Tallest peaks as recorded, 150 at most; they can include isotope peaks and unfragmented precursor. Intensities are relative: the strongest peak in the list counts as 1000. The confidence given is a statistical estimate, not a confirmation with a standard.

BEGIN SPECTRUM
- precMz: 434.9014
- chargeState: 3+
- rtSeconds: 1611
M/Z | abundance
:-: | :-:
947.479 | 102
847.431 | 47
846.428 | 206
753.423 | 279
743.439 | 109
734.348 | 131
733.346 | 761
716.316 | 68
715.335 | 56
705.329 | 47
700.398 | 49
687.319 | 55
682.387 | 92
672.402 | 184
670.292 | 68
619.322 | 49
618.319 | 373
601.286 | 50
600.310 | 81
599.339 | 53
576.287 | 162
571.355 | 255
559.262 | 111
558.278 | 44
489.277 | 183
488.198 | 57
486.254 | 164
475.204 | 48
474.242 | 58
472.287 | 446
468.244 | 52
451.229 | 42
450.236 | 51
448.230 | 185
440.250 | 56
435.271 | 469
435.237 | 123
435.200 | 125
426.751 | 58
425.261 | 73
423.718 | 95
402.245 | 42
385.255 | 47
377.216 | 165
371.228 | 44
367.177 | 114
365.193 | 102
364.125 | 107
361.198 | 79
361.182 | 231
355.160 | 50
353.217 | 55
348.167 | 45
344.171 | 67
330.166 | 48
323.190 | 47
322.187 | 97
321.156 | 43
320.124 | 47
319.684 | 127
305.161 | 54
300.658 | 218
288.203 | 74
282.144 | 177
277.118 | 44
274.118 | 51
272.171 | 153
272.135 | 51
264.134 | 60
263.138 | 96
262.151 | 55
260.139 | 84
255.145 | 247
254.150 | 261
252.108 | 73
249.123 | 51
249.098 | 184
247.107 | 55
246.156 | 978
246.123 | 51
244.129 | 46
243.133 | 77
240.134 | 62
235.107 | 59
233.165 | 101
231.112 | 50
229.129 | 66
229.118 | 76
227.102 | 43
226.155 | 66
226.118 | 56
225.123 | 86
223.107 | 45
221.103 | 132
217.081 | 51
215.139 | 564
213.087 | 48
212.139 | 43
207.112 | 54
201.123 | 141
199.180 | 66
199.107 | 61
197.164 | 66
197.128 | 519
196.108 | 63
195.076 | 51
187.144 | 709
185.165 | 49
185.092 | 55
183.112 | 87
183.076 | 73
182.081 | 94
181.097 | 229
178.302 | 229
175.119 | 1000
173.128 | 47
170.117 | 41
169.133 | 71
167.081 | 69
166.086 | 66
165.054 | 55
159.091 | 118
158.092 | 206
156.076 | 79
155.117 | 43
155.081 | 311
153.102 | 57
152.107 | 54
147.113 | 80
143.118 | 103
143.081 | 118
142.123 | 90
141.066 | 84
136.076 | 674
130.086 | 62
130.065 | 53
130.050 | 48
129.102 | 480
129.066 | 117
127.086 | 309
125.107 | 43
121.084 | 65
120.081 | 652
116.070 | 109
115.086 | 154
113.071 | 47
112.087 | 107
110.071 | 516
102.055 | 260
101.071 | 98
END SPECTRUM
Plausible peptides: {"ELLTLDEKDAR": "99%"}
Mods: none | Elemental formula: C55H95N15O21 | Theoretical neutral mass: 1301.6827 Da | Mass error: -0.2 ppm | Explained intensity: 32% | Backbone bonds with an ion: 9 of 10 | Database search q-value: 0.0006 | Protein: Small ribosomal subunit protein uS4 (O3P69_014749, A0AAW0TY12) | Position in protein: 60-70 | Order not shown by the fragments: E1-L2
Peak annotations: 175.12 y1, 246.16 y2, 733.35 y6, 215.14 a2, 618.32 y5, 102.06 a1, 361.18 y3, 181.10 y3²⁺, 300.66 y5-H2O²⁺, 846.43 y7, 158.09 y1-NH3, 489.28 y4, 486.25 int(LDEK), 734.35 y6 13C, 367.18 y6²⁺, 112.09 imm R-NH3, 947.48 y8, 423.72 y7²⁺, 225.12 b2-H2O, 600.31 y5-H2O, 243.13 b2, 716.32 y6-NH3, 229.13 y2-NH3, 474.24 y8²⁺, 488.20 int(DEKD), 715.34 y6-H2O, 601.29 y5-NH3, 619.32 y5 13C, 330.17 int(TLD), 847.43 y7 13C

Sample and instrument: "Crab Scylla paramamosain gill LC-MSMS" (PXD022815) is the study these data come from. Taxon: Scylla paramamosain. The digesting enzyme was trypsin. Recorded with HCD fragmentation (instrument: Orbitrap Fusion Lumos).